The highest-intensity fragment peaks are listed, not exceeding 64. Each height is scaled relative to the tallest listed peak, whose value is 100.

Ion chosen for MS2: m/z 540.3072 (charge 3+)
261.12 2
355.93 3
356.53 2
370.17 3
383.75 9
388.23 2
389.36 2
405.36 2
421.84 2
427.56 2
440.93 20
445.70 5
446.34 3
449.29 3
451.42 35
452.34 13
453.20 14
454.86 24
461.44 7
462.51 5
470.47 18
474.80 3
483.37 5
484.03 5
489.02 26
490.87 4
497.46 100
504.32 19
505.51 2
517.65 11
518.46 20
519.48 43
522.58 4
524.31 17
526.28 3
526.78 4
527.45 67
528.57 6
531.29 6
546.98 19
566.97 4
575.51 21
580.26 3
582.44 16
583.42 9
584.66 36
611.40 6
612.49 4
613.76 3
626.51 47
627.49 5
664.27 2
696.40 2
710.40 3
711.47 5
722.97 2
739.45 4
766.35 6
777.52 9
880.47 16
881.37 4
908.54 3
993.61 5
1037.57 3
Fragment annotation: [(470.47, "y4"), (527.45, "y5"), (626.51, "y6"), (739.45, "y7"), (580.26, "b3"), (766.35, "b4"), (383.75, "b4²⁺"), (880.47, "b5"), (440.93, "b5²⁺"), (993.61, "b6"), (497.46, "b6²⁺"), (546.98, "b7²⁺"), (575.51, "b8²⁺"), (528.57, "y5 M+1"), (627.49, "y6 M+1"), (881.37, "b5 M+1")]
Rank 1: (tmtpro)-SMGWNLVGPVVR
Assignment confidence: secure
Monoisotopic mass: 1617.8986 Da; Error: +0.7 ppm; Intensity explained: 46%; Bonds covered: 6 of 11; Protein: Glomulin (Glmn, Q8BZM1); Position in protein: 60-71; Precursor neutral mass: 1617.900 Da; Order not fixed by the main ion series: S1-G3, P9-R12

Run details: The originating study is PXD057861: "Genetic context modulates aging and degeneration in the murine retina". The sample is from Mus musculus. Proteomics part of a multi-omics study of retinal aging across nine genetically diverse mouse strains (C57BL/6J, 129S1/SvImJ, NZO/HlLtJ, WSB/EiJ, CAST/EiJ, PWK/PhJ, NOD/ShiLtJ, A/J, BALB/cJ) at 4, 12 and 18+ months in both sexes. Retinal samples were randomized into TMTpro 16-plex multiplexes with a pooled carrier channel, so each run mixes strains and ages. Conditions of this sample: material: retina; mixed conditions: nine mouse strains at 4, 12 and 18 months, both sexes, plus pooled carrier channel. The protease here was trypsin. Acquisition details: instrument Orbitrap Eclipse, fragmentation CID. MS2 resolution: low (0.5 m/z tolerance).